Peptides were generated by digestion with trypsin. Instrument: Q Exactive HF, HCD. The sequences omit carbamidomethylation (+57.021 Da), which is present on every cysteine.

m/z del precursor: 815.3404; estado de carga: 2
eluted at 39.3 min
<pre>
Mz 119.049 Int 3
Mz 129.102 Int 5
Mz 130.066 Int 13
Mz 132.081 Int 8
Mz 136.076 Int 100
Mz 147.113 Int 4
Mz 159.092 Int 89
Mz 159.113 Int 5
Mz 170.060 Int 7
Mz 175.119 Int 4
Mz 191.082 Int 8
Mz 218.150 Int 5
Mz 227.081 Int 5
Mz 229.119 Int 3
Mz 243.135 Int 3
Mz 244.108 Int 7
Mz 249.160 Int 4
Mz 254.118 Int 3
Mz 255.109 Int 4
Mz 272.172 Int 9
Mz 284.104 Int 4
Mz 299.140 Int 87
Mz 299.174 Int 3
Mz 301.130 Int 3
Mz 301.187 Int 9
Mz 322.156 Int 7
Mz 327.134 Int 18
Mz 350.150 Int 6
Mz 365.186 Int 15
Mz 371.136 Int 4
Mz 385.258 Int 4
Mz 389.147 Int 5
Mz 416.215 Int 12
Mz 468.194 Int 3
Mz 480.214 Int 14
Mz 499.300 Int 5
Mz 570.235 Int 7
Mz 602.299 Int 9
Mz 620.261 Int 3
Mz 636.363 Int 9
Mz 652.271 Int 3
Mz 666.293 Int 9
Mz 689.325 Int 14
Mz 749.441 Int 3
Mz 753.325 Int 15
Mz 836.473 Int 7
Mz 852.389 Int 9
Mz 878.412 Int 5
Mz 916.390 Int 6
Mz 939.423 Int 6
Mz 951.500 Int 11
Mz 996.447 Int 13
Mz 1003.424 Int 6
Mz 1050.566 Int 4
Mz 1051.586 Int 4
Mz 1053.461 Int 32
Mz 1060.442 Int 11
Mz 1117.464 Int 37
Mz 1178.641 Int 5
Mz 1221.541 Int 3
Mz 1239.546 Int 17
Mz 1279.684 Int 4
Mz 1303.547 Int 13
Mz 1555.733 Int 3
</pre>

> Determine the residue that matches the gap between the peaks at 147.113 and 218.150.
Here the gap is 71.037, a match for alanine (A) with its residue mass of 71.037.

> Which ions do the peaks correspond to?
147.11 y1; 218.15 y2; 365.19 y3; 480.21 y4; 666.29 y5; 753.33 y6; 916.39 y7; 1003.42 y8; 1060.44 y9; 1117.46 y10; 1303.55 y11; 652.27 y11++; 327.13 b2; 570.24 b4; 129.10 y1-H2O; 301.19 y3-CH4SO; 416.22 y4-CH4SO; 689.33 y6-CH4SO; 852.39 y7-CH4SO; 939.42 y8-CH4SO; 996.45 y9-CH4SO; 1053.46 y10-CH4SO; 1239.55 y11-CH4SO; 299.14 a2; 244.11 internal WG; 301.13 internal WGG; 322.16 internal YW-CO; 350.15 internal YW; 371.14 internal SWD-H2O; 389.15 internal SWD; 136.08 immonium Y; 159.09 immonium W

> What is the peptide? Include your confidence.
1) YYWGGSYSWDM[Oxidation]AK (confidence 0.99)

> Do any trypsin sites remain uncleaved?
It has none.

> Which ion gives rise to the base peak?
The peak at m/z 136.076 is immonium Y: the immonium ion of tyrosine.